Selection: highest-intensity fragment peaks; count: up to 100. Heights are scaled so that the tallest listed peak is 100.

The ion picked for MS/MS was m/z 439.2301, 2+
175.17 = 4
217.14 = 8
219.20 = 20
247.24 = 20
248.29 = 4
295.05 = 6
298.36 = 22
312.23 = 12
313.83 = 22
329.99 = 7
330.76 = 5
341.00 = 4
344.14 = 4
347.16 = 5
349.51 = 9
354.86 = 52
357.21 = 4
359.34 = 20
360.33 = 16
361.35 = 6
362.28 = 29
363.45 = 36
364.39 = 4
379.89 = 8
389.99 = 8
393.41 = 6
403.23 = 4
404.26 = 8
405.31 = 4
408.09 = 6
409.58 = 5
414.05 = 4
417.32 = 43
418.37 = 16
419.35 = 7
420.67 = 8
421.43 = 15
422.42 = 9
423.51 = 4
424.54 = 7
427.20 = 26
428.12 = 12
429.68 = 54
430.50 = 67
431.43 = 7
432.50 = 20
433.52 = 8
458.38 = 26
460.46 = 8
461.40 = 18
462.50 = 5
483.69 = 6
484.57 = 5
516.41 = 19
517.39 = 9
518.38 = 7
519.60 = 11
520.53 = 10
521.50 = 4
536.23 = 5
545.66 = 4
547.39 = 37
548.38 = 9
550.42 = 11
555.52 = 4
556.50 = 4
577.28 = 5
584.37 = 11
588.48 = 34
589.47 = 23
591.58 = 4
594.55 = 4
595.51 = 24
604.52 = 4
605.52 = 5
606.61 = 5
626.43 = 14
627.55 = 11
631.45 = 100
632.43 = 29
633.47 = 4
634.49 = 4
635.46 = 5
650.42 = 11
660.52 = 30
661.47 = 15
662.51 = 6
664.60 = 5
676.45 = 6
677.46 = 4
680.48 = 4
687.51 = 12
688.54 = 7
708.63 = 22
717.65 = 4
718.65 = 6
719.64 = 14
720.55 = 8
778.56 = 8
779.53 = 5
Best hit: VFDVGGQR (0.98)
Modifications: none
Calculated mass: 876.4454 Da
Precursor mass error: +0.3 ppm
Explained intensity: 32%
Precursor neutral mass: 876.446 Da
Residues the ladder does not order: G6-Q7
Explained peaks:
175.17  y1
360.33  y3
417.32  y4
516.41  y5
631.45  y6
778.56  y7
247.24  b2
362.28  b3
461.40  b4
518.38  b5
219.20  a2
430.50  precursor-H2O(2+)
361.35  y3 M+1
418.37  y4 M+1
462.50  b4 M+1
517.39  y5 M+1
632.43  y6 M+1
779.53  y7 M+1

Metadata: Derived from Selaginella moellendorffii. The sample: run type: fraction series; material: green tissue; extract: native protein extract, size exclusion chromatography; fraction: SEC fraction 23. The protein sample was treated with trypsin for digestion. The mass spectrometer used for acquisition was Orbitrap Fusion Lumos. Low-resolution MS/MS; allow 0.5 m/z on fragment masses.